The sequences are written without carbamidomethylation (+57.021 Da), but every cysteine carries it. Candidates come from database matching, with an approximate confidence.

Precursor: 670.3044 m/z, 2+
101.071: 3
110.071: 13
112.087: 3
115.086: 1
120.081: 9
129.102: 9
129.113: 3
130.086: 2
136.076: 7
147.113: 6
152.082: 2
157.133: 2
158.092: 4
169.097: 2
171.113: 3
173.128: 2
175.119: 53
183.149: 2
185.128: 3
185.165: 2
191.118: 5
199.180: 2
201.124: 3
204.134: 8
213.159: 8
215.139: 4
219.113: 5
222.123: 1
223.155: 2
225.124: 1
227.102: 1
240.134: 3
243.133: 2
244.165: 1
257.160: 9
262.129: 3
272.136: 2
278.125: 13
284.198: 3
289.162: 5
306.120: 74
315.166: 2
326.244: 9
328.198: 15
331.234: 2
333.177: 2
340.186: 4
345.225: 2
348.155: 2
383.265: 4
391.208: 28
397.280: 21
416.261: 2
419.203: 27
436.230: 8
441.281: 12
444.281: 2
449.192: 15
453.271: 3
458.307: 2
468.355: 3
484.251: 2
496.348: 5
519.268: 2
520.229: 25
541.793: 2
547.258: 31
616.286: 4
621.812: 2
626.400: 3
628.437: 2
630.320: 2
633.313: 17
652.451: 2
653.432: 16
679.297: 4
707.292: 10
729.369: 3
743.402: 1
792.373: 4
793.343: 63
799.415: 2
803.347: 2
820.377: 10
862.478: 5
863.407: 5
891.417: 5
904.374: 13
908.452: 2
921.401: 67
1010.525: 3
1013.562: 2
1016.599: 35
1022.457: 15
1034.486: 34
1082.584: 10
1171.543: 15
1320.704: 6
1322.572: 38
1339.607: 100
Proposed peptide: [Gln->pyro-Glu]-QGHLQCLACNR 0.99
Formula: C53H86N20O17S2
Theoretical neutral mass: 1338.5921 Da
Matched intensity: 54%
Bond coverage: 9 of 10
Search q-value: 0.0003
Measured neutral mass: 1338.594 Da
Explained peaks: imm(Q) at 101.071; imm(H) at 110.071; imm(R-NH3) at 112.087; imm(R) at 129.113; internal-LA-CO at 157.133; y1-NH3 at 158.092; y1 at 175.119; internal-LA at 185.128; y2-NH3 at 272.136; a3 at 278.125; y2 at 289.162; b3 at 306.120; a4 at 391.208; b4 at 419.203; internal-GHLQ at 436.230; y3 at 449.192; a5 at 519.268; y4 at 520.229; b5 at 547.258; y5-NH3 at 616.286; y5 at 633.313; a6 at 679.297; b6 at 707.292; y6 at 793.343; b7-NH3 at 803.347; b7 at 820.377; b8 at 891.417; y7-NH3 at 904.374; y7 at 921.401; y8 at 1034.486; y9 at 1171.543

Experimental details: The sample comes from Nicotiana benthamiana. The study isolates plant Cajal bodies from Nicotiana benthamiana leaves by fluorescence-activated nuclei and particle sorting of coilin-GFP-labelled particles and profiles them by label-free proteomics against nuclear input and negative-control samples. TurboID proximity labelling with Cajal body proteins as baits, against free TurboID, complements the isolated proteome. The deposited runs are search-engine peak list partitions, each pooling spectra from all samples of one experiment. Sample conditions: material: leaf nuclear fractions and isolated Cajal bodies; extract: fluorescence-activated sorted nuclei and particles, crosslink reversed; method: label-free, Orbitrap Exploris 480, top20 HCD; pooled peak list. Digestion protease: trypsin. Fragment m/z values are singly charged equivalents where a charge could be assigned, and as recorded otherwise.